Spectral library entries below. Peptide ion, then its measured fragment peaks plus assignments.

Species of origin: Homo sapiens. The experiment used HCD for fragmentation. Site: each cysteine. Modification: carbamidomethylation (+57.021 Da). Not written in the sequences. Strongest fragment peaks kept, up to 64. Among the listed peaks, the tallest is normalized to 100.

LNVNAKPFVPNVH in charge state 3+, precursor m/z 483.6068
110.072(77) <imm. H>
129.103(51)
136.051(74)
156.077(62) <y1>
169.097(4)
183.114(26)
186.124(13) <internal-NV-CO>
199.181(4)
200.140(22) <a2>
211.108(14) <b2-NH3>
212.103(19) <internal-PN>
213.160(7)
214.119(22) <internal-NV>
217.134(6) <internal-PF-CO>
221.140(42)
226.119(5)
227.176(6)
228.135(44) <b2>
233.625(9) <y4(2+)>
239.151(6)
244.130(5)
245.129(12) <internal-PF>
249.135(33)
255.146(16) <y2>
261.157(27)
267.145(6)
282.181(5)
285.158(8) <internal-VNA>
297.158(8)
311.171(23) <internal-VPN>
326.245(19)
328.162(8) <internal-NVN>
344.198(10) <internal-PFV>
352.224(21)
369.190(7) <y3>
374.240(20)
399.199(6) <internal-NVNA>
405.220(8) <y7(2+)>
420.239(4)
439.329(13)
465.308(15)
466.242(100) <y4>
469.269(7) <y8(2+)>
472.292(6) <internal-KPFV>
487.327(13)
495.260(4) <b5-NH3>
561.808(9) <y10(2+)>
565.311(10) <y5>
586.391(9)
611.342(10) <y11(2+)>
626.368(4)
654.363(14) <internal-PFVPNV>
657.379(5)
659.850(4) <y12-NH3(2+)>
668.360(6) <y12(2+)>
668.867(7) <y12(2+) isotope>
699.478(44)
756.442(6)
809.432(58) <y7>
812.563(35)
838.545(23)
867.472(9) <b8-NH3>
870.481(4)
968.544(4)
Probability correct: 0.99

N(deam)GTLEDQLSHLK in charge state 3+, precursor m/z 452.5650
101.071(22) <imm. Q>
102.055(34) <imm. E>
110.071(39) <imm. H>
113.071(7)
120.081(100)
129.102(58) <y1-H2O>
130.086(45) <y1-NH3>
136.075(45)
143.117(29)
145.061(33) <a2>
147.112(67) <y1>
171.112(7)
173.056(34) <b2>
187.144(54)
197.127(19)
201.122(35)
207.112(65)
210.087(17)
215.138(40)
218.149(8)
225.097(25)
228.097(17)
229.117(17)
233.164(28)
242.149(18)
243.133(31)
244.092(16)
251.148(8)
253.092(7)
254.149(11)
256.091(9) <b3-H2O>
258.143(8)
260.196(26) <y2>
274.101(21) <b3>
331.232(19)
338.179(28) <internal-LSH>
341.180(16)
354.705(28) <y6-NH3(2+)>
392.182(9)
395.913(9)
397.254(10) <y3>
420.728(7) <y7(2+)>
422.893(30)
437.918(51)
457.234(10)
467.733(9)
475.283(7)
476.245(23) <y8-H2O(2+)>
484.286(72) <y4>
499.264(10)
516.234(7) <b5>
540.133(7)
541.791(20) <y9(2+)>
549.314(8)
557.404(8)
597.374(32) <y5>
620.822(21) <y11(2+)>
645.352(30)
662.393(17)
671.447(31)
708.402(9) <y6-NH3>
792.420(7)
840.456(30) <y7>
969.491(22) <y8>
Probability correct: 0.99

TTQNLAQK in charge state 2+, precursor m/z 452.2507
70.066(70)
72.082(34)
74.061(66) <a1>
84.045(38) <imm. Q-NH3>
84.081(57) <imm. K-NH3>
86.097(49) <imm. L/I>
101.071(44) <imm. Q>
102.055(16)
110.072(13)
112.076(12)
129.066(14)
129.102(97) <y1-H2O>
130.086(74) <y1-NH3>
143.118(24)
147.113(85) <y1>
157.097(30)
159.077(10)
175.107(98) <a2>
175.120(13)
185.092(21) <b2-H2O>
189.087(7)
203.103(76) <b2>
212.103(11) <internal-TQ-H2O>
217.081(7)
223.108(9)
230.112(11) <internal-TQ>
240.098(20)
257.162(8) <y2-H2O>
258.145(18) <y2-NH3>
275.171(19) <y2>
285.134(9)
313.150(7) <b3-H2O>
339.167(7)
342.195(13)
346.208(32) <y3>
351.201(12) <y6(2+)>
367.196(8)
372.697(8)
384.206(8)
401.725(25) <y7(2+)>
412.719(10)
420.241(100)
421.230(59)
434.240(8)
434.733(12)
443.243(35) <precursor-H2O(2+)>
444.233(11)
447.219(7)
459.293(17) <y4>
497.245(8)
533.304(10)
573.336(58) <y5>
576.263(12)
644.283(11)
647.296(24)
683.383(15)
684.368(43) <y6-NH3>
689.360(10)
701.393(96) <y6>
729.363(9)
733.383(15)
740.322(7)
757.364(7)
802.442(16) <y7>
Probability correct: 0.99

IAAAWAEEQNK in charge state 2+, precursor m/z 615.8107
115.087(2) <internal-AA-CO>
129.103(17) <y1-H2O>
130.087(3) <y1-NH3>
136.076(3)
143.082(3) <internal-AA>
147.113(7) <y1>
157.134(49) <a2>
159.092(16) <imm. W>
174.059(2)
175.119(7)
185.057(2)
185.129(81) <b2>
187.088(3)
201.124(2)
211.144(17)
214.119(7) <internal-AAA>
229.119(4)
240.135(3)
256.166(73) <b3>
258.124(7) <internal-AW>
261.157(14) <y2>
272.173(15)
282.182(3)
289.165(2)
299.209(26) <a4>
327.203(32) <b4>
329.162(8) <internal-AAW>
371.207(8) <y3-H2O>
372.197(10)
389.215(7) <y3>
397.224(4)
398.240(2)
400.198(23) <internal-AAAW>
439.233(2)
442.245(9)
449.187(2)
452.712(2) <y7(2+)>
468.264(11)
471.236(12)
483.290(2)
485.287(17) <a5>
500.251(8) <y4-H2O>
513.283(15) <b5>
517.302(2)
517.800(8)
518.257(18) <y4>
539.304(3)
584.321(8) <b6>
597.308(3)
612.845(2)
630.279(2) <y5-NH3>
647.301(36) <y5>
656.891(2)
682.276(3)
700.325(6) <y6-H2O>
703.365(4)
718.338(100) <y6>
729.318(2)
816.450(3)
902.698(2)
904.417(87) <y7>
975.459(32) <y8>
1046.493(61) <y9>
1117.537(17) <y10>
Probability correct: 0.99